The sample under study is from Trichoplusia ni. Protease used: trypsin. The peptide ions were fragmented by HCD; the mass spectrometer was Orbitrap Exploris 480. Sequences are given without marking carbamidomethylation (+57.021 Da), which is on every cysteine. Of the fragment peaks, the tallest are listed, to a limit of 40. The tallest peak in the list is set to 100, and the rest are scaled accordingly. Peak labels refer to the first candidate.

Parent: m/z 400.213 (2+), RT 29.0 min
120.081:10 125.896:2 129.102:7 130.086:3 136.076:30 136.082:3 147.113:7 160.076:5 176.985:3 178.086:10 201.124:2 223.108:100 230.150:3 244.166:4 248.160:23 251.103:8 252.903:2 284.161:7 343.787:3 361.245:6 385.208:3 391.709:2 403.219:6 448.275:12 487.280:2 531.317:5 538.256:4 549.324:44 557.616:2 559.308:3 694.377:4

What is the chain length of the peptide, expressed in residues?
The peptide is 7 residues long.

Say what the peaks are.
* 129.10 = y1-H2O
* 130.09 = y1-NH3
* 136.08 = Imm-Y
* 147.11 = y1
* 201.12 = int. SL
* 223.11 = a2
* 230.15 = y2-H2O
* 248.16 = y2
* 251.10 = b2
* 361.25 = y3
* 403.22 = int. TSLT
* 448.28 = y4
* 531.32 = y5-H2O
* 549.32 = y5
* 694.38 = y6-H2O

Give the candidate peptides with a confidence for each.
  SYTSLTK, 0.99

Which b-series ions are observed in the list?
b2.

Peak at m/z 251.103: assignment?
The identity of the m/z 251.103 peak is b2: the first 2 residues (SY), charge 1+.

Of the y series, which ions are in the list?
y1, y2, y3, y4 and y5.